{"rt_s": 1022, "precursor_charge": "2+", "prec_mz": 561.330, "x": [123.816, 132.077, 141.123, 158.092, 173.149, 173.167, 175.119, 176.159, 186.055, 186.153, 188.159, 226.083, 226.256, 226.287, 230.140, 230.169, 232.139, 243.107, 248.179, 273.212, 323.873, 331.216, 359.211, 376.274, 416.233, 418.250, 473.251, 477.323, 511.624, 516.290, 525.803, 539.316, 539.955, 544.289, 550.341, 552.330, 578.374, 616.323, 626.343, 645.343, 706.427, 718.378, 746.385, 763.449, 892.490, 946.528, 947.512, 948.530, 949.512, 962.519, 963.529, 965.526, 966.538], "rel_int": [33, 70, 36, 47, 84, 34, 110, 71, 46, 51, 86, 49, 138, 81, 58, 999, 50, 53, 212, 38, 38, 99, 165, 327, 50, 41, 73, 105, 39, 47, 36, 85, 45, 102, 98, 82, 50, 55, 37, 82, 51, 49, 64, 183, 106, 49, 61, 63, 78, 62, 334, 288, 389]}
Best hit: [TMT6plex]-EGGATTK[TMT6plex]
Posterior probability: 0.99
PTMs: a TMT 6/10/11-plex tag on the N-terminus and a TMT 6/10/11-plex tag on K7; Chemical formula: C42[13C]8H86N10[15N]2O16; Monoisotopic mass: 1120.6494 Da; Share of listed intensity explained: 42%; Bonds covered: 6 of 6; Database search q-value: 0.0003; Neutral mass: 1120.645 Da
Identified fragments:
cleaved tag: 230.169
a1: 331.216
b1: 359.211
y1: 376.274
b2: 416.233
b3: 473.251
y2: 477.323
b4: 544.289
precursor-H2O++: 552.330
y3: 578.374
b5: 645.343
y5: 706.427
b6: 746.385
y6: 763.449

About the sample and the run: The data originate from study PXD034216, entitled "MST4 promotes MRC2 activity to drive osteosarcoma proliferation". The sample analysed here came from Homo sapiens. Sample conditions: strain: SaOS-2; material: osteosarcoma cells; tmt mix: MST4 overexpression and empty vector control, three replicates each. Protease used: trypsin. These are HCD spectra acquired on Orbitrap Fusion.